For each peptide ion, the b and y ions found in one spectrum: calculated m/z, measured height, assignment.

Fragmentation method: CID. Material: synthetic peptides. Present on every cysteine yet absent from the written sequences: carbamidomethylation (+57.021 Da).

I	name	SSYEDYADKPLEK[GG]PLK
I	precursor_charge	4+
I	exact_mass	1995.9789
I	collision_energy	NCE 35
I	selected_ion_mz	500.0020
  Ion m/z    RA (%) annotation
-----------------------------
  147.113         2        y1
  175.071         5        b2
  243.482         1     y5 3+
  260.197         1        y2
  300.197         3     y4 2+
  356.225         2     y8 3+
  357.250        15        y3
  394.568         1     y9 3+
  418.247         8    y10 3+
  467.177         5        b4
  469.787         2     y7 2+
  472.601        18    y11 3+
  510.944         1    y12 3+
  533.835         3     y8 2+
  547.586         4    b13 3+
  553.958         4    y13 3+
  578.743         2    b10 2+
  582.204        15        b5
  591.348        20     y9 2+
  599.388         5        y4
  608.312       100    y14 3+
  617.632         3    b15 3+
  626.867        51    y10 2+
  635.285         2    b11 2+
  637.323         5    y15 3+
  699.807         3    b12 2+
  708.398         5    y11 2+
  728.430         2        y5
  745.268         5        b6
  765.912         7    y12 2+
  830.433         3    y13 2+
$$$$

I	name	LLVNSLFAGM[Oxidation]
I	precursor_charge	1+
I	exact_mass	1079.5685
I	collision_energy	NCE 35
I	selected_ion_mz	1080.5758
  Ion m/z    RA (%) annotation
-----------------------------
  440.287         6        b4
  441.180        36        y4
  527.319        12        b5
  554.264        20        y5
  640.403        42        b6
  641.296        27        y6
  755.339        39        y7
  787.471        59        b7
  854.408        33        y8
  858.508        85        b8
  915.530       100        b9
  967.492         5        y9
$$$$

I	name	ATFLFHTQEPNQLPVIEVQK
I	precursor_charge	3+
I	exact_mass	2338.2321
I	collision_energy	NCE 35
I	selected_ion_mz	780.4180
  Ion m/z    RA (%) annotation
-----------------------------
  374.240         2        y3
  406.747         9     y7 2+
  463.289         3     y8 2+
  503.282         4        y4
  538.264         1     b9 2+
  586.790         2    b10 2+
  616.366         4        y5
  632.867        27    y11 2+
  643.812         3    b11 2+
  697.388         4    y12 2+
  707.841        22    b12 2+
  715.435         4        y6
  717.372         2        b6
  761.417         2    y13 2+
  764.383       100    b13 2+
  811.941         1    y14 2+
  812.488        83        y7
  862.444         2    b15 2+
  880.471         2    y15 2+
  918.986         4    b16 2+
  925.572         8        y8
  946.478         4        b8
  954.005         5    y16 2+
  983.507         3    b17 2+
 1010.547         2    y17 2+
 1053.630         2        y9
 1075.521        17        b9
 1084.081         2    y18 2+
 1097.071         2    b19 2+
 1414.675         1       b12
 1527.759         3       b13
$$$$